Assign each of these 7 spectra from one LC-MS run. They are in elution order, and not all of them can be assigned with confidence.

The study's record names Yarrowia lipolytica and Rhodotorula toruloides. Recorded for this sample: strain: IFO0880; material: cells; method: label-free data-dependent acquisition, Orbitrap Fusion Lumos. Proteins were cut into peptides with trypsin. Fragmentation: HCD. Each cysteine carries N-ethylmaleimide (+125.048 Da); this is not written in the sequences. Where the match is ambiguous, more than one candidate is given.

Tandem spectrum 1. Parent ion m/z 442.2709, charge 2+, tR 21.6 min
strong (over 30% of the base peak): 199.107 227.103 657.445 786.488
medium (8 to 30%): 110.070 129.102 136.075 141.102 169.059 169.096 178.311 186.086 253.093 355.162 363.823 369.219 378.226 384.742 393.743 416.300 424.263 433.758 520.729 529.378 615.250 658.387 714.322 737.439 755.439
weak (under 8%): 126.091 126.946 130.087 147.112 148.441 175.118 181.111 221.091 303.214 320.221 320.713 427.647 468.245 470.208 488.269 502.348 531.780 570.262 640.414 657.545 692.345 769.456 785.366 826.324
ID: PEQIIRK
Match probability: 99%
Molecular formula: C39H70N12O11
Share of listed intensity explained: 58%
Bond coverage: 6 of 6
Observed mass: 882.527 Da
Termini: one end was not made by the enzyme
Annotated peaks: 147.11 y1 +K, 303.21 y2 +R, 416.30 y3 +I, 529.38 y4 +I, 657.45 y5 +Q, 786.49 y6 +E, 393.74 y6(2+), 227.10 b2 +PE, 355.16 b3 +Q, 468.25 b4 +I, 737.44 b6 +IR, 369.22 b6(2+), 129.10 y1-18, 130.09 y1-17, 640.41 y5-17, 320.71 y5-17(2+), 769.46 y6-17, 384.74 y6-18(2+), 199.11 a2, 433.76 p-17(2+)

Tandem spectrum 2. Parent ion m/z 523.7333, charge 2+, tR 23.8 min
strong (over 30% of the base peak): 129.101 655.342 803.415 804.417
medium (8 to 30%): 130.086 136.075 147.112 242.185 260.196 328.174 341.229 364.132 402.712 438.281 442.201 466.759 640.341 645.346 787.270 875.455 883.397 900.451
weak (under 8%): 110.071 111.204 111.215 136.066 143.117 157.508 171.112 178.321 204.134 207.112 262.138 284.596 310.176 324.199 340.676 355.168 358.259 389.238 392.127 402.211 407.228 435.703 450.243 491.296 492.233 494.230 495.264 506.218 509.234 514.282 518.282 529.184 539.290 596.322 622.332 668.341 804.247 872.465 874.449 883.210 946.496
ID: YCHEQ(+0.98)LK
Match probability: 99%
Molecular formula: C46H67N11O15S
Share of listed intensity explained: 47%
Bond coverage: 6 of 6
Observed mass: 1045.452 Da
Annotated peaks: 147.11 y1 +K, 260.20 y2 +L, 389.24 y3 +Q(+0.98), 518.28 y4 +E, 655.34 y5 +H, 328.17 y5(2+), 883.40 y6 +C, 442.20 y6(2+), 392.13 b2 +YC, 529.18 b3 +H, 787.27 b5 +EQ(+0.98), 129.10 y1-18, 130.09 y1-17, 242.19 y2-18, 364.13 a2, 509.23 HEQ(+0.98)L internal, 110.07 imm H, 136.08 imm Y

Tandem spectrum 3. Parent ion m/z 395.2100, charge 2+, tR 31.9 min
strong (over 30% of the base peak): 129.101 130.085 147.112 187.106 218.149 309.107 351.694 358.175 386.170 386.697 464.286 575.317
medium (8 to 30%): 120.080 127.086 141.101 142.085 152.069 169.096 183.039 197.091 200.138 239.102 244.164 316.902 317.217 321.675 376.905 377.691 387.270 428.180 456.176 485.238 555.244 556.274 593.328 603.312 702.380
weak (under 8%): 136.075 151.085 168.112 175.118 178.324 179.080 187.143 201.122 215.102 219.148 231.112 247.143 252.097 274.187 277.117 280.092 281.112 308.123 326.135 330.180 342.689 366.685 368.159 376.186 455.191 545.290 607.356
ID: N(-17.03)VEFVAK
Match probability: 75%
Also possible: something else - 25%
Observed mass: 788.405 Da
Annotated peaks: 147.11 y1 +K, 218.15 y2 +A, 317.22 y3 +V, 464.29 y4 +F, 593.33 y5 +E, 197.09 b2 +N(-17.03)V, 326.14 b3 +E, 129.10 y1-18, 130.09 y1-17, 200.14 y2-18, 201.12 y2-17, 575.32 y5-18, 179.08 b2-18, 308.12 b3-18, 309.11 b3-17, 455.19 b4-18, 456.18 b4-17, 555.24 b5-17, 169.10 a2, 386.70 p-17(2+), 219.15 FV-28 internal, 247.14 FV internal, 277.12 EF internal, 358.18 VEF-18 internal, 376.19 VEF internal, 120.08 imm F

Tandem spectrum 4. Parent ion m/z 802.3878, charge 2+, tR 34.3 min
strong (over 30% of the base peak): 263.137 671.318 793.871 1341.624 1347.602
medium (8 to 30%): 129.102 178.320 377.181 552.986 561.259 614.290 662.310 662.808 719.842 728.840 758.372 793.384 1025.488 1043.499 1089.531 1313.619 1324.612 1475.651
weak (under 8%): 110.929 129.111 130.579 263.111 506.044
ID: KQEESRPSTPSNPF
Match probability: 99%
Molecular formula: C68H106N20O25
Share of listed intensity explained: 84%
Bond coverage: 9 of 13
Observed mass: 1602.761 Da
Termini: one end was not made by the enzyme
Annotated peaks: 263.14 y2 +PF, 377.18 y3 +N, 561.26 y5 +PS, 662.31 y6 +T, 1089.53 y10, 1347.60 y12 +EE, 1475.65 y13 +Q, 758.37 b6, 1043.50 b9 +PST, 614.29 b11(2+) +PS, 1341.62 b12 +N, 671.32 b12(2+), 719.84 b13(2+) +P, 1025.49 b9-18, 1324.61 b12-17, 662.81 b12-17(2+), 793.38 p-18(2+), 793.87 p-17(2+), 129.11 imm R

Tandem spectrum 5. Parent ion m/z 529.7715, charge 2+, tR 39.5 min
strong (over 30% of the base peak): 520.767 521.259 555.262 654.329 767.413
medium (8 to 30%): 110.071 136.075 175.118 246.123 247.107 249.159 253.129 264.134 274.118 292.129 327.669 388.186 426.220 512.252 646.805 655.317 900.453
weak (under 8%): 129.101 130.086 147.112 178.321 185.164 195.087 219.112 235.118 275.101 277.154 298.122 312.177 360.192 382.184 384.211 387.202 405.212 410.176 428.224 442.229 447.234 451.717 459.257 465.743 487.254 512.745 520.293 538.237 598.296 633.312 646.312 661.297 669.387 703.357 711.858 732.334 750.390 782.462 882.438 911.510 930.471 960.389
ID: QYLVENHR
Match probability: 99%
Molecular formula: C46H71N15O14
Share of listed intensity explained: 73%
Bond coverage: 7 of 7
Observed mass: 1057.528 Da
Termini: one end was not made by the enzyme
Annotated peaks: 175.12 y1 +R, 312.18 y2 +H, 426.22 y3 +N, 555.26 y4 +E, 654.33 y5 +V, 327.67 y5(2+), 767.41 y6 +L, 384.21 y6(2+), 930.47 y7 +Y, 465.74 y7(2+), 292.13 b2 +QY, 405.21 b3 +L, 538.24 y4-17, 750.39 y6-17, 274.12 b2-18, 275.10 b2-17, 387.20 b3-18, 388.19 b3-17, 487.25 b4-17, 264.13 a2, 520.77 p-18(2+), 521.26 p-17(2+), 249.16 YL-28 internal, 277.15 YL internal, 110.07 imm H, 136.08 imm Y

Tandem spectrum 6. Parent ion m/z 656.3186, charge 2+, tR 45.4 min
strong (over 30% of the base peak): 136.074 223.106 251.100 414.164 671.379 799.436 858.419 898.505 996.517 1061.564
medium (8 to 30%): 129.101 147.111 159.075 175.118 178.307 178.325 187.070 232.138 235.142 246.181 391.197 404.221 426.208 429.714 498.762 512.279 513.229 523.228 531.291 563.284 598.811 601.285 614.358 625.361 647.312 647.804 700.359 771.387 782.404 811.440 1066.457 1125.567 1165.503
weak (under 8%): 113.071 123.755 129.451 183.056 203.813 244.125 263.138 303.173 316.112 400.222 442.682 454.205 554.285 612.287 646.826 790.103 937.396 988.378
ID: DAEGQWLHEVK
Match probability: 99%
Molecular formula: C58H86N16O19
Share of listed intensity explained: 27%
Bond coverage: 9 of 10
Observed mass: 1310.623 Da
Annotated peaks: 147.11 y1 +K, 246.18 y2 +V, 512.28 y4 +HE, 625.36 y5 +L, 811.44 y6 +W, 996.52 y8 +GQ, 498.76 y8(2+), 1125.57 y9 +E, 563.28 y9(2+), 598.81 y10(2+) +A, 187.07 b2 +DA, 316.11 b3 +E, 937.40 b8, 1066.46 b9 +E, 1165.50 b10 +V, 129.10 y1-18, 554.29 y9-18(2+), 159.08 a2, 647.31 p-18(2+), 647.80 p-17(2+)

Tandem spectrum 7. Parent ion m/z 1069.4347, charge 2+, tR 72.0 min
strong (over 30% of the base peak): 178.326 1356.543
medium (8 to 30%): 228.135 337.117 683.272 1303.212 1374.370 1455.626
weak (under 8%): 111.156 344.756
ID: YEDFQVPACDQCGGPMK
Match probability: 60%
Also possible: something else - 40%
Observed mass: 2136.855 Da
Annotated peaks: 1356.54 y11, 1455.63 y12 +V, 683.27 b5, 228.14 QV internal